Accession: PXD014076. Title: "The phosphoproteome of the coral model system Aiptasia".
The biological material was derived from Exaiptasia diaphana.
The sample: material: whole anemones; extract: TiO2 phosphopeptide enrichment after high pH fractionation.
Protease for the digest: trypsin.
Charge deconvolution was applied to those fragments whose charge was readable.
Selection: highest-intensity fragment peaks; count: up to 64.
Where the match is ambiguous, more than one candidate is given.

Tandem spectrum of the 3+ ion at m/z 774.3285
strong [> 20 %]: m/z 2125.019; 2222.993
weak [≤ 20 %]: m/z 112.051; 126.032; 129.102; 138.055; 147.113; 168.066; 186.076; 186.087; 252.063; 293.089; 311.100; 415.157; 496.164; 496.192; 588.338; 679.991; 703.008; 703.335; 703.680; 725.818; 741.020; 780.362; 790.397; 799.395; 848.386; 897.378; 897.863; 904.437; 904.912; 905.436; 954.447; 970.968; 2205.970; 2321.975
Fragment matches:
- y(1), 147.113
- y(5), 588.338
- y(7), 790.397
- y(8), 904.437
- y(15)++, 897.378
- b(2), 186.087
- b(4), 415.157
- y(1)-H2O, 129.102
- y(15)-H3PO4++, 848.386
- b(9)-NH3++, 496.192
Call: ANNDIGKS[Phospho]QES[Phospho]INSDSPEKK
Match confidence: 90%
Modified residues: phosphorylation on S8 and phosphorylation on S11
Chemical formula: C87H147N27O43P2
Theoretical neutral mass: 2319.9621 Da
Share of listed intensity explained: 19%
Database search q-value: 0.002
Protein's organism: Exaiptasia diaphana
Measured neutral mass: 2319.964 Da
Stretches of unproven order: A1-N2, N3-D4, G6-I12, S14-D15, S16-K19